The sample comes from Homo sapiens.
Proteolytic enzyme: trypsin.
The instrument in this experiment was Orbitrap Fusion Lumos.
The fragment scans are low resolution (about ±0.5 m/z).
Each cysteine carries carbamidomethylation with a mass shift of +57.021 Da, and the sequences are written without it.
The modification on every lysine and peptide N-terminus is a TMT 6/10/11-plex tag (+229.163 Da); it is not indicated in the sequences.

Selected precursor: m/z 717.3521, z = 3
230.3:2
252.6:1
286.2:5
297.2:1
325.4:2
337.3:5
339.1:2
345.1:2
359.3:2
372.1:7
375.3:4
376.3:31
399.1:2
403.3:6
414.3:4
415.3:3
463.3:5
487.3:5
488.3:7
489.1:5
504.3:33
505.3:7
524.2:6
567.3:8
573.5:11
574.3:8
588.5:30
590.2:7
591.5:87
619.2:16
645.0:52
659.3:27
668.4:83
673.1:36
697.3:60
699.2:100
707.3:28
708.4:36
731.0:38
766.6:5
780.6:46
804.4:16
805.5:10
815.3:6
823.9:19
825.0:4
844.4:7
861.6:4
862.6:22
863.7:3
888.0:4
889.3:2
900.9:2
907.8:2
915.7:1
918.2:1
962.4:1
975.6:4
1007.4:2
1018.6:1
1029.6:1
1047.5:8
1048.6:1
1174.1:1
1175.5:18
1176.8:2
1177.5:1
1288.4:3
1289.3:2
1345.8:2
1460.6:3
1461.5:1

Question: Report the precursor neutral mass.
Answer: Taking the proton mass 1.00728 off the m/z and then multiplying by 3 gives 2149.034 Da.

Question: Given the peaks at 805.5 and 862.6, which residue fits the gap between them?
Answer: A difference of 57.1 is observed; it matches glycine (G), residue mass 57.0.

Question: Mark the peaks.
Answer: 376.3 is y(1)+ +K; 504.3 is y(2)+ +Q; 591.5 is y(3)+ +S; 805.5 is y(5)+ +DV; 403.3 is y(5)++; 862.6 is y(6)+ +G; 975.6 is y(7)+ +L; 488.3 is y(7)++; 804.4 is b(6)+; 1047.5 is b(7)+ +Y[+79.9663]; 524.2 is b(7)++; 1175.5 is b(8)+ +Q; 588.5 is b(8)++; 645.0 is b(9)++ +L; 1460.6 is b(11)+ +GD; 731.0 is b(11)++; 780.6 is b(12)++ +V; 823.9 is b(13)++ +S; 888.0 is b(14)++ +Q; 359.3 is y(1)-NH3+; 487.3 is y(2)-NH3+; 573.5 is y(3)-H2O+; 844.4 is y(6)-H2O+; 505.3 is y(2)+ 13C; 863.7 is y(6)+ 13C; 1048.6 is b(7)+ 13C; 1461.5 is b(11)+ 13C

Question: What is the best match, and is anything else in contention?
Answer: SGDSEVY[+79.9663]QLGDVSQK
How sure: 98%
Not ruled out: -

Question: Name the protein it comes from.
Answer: Single-stranded DNA-binding protein, mitochondrial (SSBP1, Q04837), residues 67 to 81.

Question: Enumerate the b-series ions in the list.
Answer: b6, b7, b8, b9, b11, b12, b13 and b14.